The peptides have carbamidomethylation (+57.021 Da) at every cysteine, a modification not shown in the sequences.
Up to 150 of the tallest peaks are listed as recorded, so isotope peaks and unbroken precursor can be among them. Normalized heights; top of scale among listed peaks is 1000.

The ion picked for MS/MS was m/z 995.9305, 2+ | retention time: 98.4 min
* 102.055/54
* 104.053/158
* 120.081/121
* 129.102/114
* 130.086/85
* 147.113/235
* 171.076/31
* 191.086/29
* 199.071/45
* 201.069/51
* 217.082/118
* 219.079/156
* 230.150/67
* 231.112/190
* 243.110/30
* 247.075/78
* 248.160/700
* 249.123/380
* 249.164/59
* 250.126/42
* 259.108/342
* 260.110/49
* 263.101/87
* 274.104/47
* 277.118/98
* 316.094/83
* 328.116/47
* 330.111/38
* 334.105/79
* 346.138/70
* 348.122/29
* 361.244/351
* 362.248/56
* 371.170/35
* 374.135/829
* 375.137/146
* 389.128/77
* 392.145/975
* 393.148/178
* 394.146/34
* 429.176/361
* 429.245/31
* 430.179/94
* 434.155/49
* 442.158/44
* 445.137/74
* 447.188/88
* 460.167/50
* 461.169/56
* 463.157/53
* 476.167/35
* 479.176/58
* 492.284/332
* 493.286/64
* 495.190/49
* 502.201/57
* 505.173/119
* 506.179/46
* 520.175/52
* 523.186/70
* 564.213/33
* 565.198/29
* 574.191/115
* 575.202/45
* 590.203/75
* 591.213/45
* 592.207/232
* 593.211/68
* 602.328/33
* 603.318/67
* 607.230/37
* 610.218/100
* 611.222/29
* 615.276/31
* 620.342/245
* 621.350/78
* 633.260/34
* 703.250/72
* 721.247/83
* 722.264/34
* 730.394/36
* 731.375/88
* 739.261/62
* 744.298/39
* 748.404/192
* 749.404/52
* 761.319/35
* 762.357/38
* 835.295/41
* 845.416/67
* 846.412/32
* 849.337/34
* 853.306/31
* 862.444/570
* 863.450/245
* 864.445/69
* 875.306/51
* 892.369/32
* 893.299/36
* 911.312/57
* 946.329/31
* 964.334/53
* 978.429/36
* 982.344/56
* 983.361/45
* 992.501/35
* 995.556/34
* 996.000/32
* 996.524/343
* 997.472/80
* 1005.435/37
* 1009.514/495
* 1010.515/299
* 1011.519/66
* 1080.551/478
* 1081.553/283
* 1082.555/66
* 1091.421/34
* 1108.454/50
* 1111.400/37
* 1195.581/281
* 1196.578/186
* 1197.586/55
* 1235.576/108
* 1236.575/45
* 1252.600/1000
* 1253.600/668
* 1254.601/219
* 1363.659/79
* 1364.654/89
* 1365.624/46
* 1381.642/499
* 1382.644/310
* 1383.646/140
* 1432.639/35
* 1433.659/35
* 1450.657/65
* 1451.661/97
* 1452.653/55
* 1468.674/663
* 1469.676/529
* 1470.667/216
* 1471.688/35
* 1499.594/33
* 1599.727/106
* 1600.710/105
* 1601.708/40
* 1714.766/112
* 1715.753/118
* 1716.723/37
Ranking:
- EFDMSEGDAFNQQMITK - 0.99
Mods: none | Calculated monoisotopic mass: 1989.8448 Da | Error: +0.8 ppm | Neutral mass: 1989.846 Da | Order not fixed by the main ion series: E1-F2
Explained peaks: a1 (102.055); M immonium (104.053); F immonium (120.081); y1-H2O (129.102); y1-NH3 (130.086); y1 (147.113); internal-MS-CO (191.086); internal-SE-H2O (199.071); internal-MS-H2O (201.069); internal-SE (217.082); internal-MS (219.079); y2-H2O (230.150); internal-NQ (243.110); internal-DM (247.075); y2 (248.160); a2 (249.123); y2 isotope (249.164); a2 isotope (250.126); b2-H2O (259.108); b2-H2O isotope (260.110); internal-FD (263.101); internal-SEG (274.104); b2 (277.118); internal-DMS-H2O (316.094); internal-MSE-H2O (330.111); internal-DMS (334.105); internal-MSE (348.122); y3 (361.244); y3 isotope (362.248); internal-NQQ (371.170); b3-H2O (374.135); b3-H2O isotope (375.137); internal-SEGD (389.128); b3 (392.145); b3 isotope (393.148); internal-FDM (394.146); y4 (492.284); y4 isotope (493.286); a4 (495.190); b4-H2O (505.173); b4-H2O isotope (506.179); b4 (523.186); b5-H2O (592.207); b5-H2O isotope (593.211); y5-H2O (602.328); y5-NH3 (603.318); b5 (610.218); b5 isotope (611.222); y5 (620.342); y5 isotope (621.350); b6-H2O (721.247); y6-H2O (730.394); y6-NH3 (731.375); b6 (739.261); y6 (748.404); y6 isotope (749.404); y7-NH3 (845.416); y7-NH3 isotope (846.412); y7 (862.444); y7 isotope (863.450); b8-H2O (893.299); b8 (911.312); b9-H2O (964.334); b9 (982.344); y8 (1009.514); y8 isotope (1010.515); y8 2nd isotope (1011.519); y9 (1080.551); y9 isotope (1081.553); y9 2nd isotope (1082.555); b10-H2O (1111.400); y10 (1195.581); y10 isotope (1196.578); y10 2nd isotope (1197.586); y11-NH3 (1235.576); y11-NH3 isotope (1236.575); y11 (1252.600); y11 isotope (1253.600); y11 2nd isotope (1254.601); y12 (1381.642); y12 isotope (1382.644); y12 2nd isotope (1383.646); y13-H2O (1450.657); y13-NH3 (1451.661); y13-NH3 isotope (1452.653); y13 (1468.674); y13 isotope (1469.676); y13 2nd isotope (1470.667); y14 (1599.727)

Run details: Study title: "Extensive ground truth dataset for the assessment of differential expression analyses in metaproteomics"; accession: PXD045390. enzyme=trypsin. Instrument: Orbitrap Exploris 480, HCD.